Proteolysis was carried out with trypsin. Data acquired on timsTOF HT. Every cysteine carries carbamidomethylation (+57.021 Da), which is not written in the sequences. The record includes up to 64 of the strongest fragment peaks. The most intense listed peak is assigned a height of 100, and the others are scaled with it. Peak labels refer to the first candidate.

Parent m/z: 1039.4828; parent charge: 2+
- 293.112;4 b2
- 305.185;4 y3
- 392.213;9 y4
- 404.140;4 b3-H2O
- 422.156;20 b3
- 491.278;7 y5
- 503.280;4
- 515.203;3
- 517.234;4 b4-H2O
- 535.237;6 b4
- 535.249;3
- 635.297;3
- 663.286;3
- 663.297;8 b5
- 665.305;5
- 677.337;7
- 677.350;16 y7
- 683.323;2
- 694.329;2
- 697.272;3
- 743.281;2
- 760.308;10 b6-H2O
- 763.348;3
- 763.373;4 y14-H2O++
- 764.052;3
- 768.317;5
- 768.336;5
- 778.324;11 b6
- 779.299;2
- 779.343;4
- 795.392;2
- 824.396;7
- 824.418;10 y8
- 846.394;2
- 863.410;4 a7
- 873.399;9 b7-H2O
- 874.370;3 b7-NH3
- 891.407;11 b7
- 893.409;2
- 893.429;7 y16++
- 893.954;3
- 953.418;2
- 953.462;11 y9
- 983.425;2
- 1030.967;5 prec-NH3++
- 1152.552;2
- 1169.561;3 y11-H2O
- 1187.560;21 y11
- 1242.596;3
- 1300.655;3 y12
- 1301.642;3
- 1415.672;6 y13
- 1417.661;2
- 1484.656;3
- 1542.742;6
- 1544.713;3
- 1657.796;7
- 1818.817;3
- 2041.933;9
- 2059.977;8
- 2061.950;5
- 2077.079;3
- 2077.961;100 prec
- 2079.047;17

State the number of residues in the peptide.
Length: 18 residues.

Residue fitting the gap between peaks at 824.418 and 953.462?
Observed difference: 129.044. Matching residue: glutamate (E). Residue mass: 129.043.

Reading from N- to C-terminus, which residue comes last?
That is lysine (K).

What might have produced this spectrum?
  EYELQDLFSEFGEVSSAK [99%]

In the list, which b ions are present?
b2, b3, b4, b5, b6 and b7.

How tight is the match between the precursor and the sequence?
The calculated m/z is 1039.4837, so the error is -0.8 ppm.